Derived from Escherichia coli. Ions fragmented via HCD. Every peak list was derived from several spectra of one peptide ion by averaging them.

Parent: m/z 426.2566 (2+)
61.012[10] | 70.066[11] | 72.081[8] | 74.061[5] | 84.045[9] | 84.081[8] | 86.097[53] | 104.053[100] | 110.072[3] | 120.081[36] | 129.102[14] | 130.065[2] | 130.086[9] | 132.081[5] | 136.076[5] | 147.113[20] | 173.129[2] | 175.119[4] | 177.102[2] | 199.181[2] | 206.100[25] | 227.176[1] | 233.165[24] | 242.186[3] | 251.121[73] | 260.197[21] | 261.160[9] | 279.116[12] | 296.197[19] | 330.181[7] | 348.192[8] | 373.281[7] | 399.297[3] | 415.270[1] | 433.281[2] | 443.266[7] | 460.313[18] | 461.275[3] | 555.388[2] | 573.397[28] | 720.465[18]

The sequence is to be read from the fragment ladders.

Precursor m/z 426.2566 at 2+ works out to 850.499 Da neutral mass.

y ions in order from the C-terminus, measured from water plus a proton (19.018):
y1 147.113: +128.095 = K
y2 260.197: +113.084 = L/I
y3 373.281: +113.084 = L/I
y4 460.313: +87.032 = S
y5 573.397: +113.084 = L/I
y6 720.465: +147.068 = F
From the last y ion to the whole peptide (MH+): 131.04 = M

Peptide matched to the spectrum: MFLSLLK, computed mass 850.499 Da. Telling L from I takes more than these masses.

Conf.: 99%
Explained peaks:
y1: 147.113
y2: 260.197
y3: 373.281
y4: 460.313
y5: 573.397
y6: 720.465
b2: 279.116
y1-H2O: 129.102
y1-NH3: 130.086
y2-H2O: 242.186
y5-H2O: 555.388
a2: 251.121
int(LL-CO): 199.181
int(LL): 227.176
int(FL-CO): 233.165
int(FL): 261.160
int(FLS-H2O): 330.181
int(FLS): 348.192
int(FLSL): 461.275
imm K-NH3: 84.081
imm L/I: 86.097
imm M: 104.053
imm F: 120.081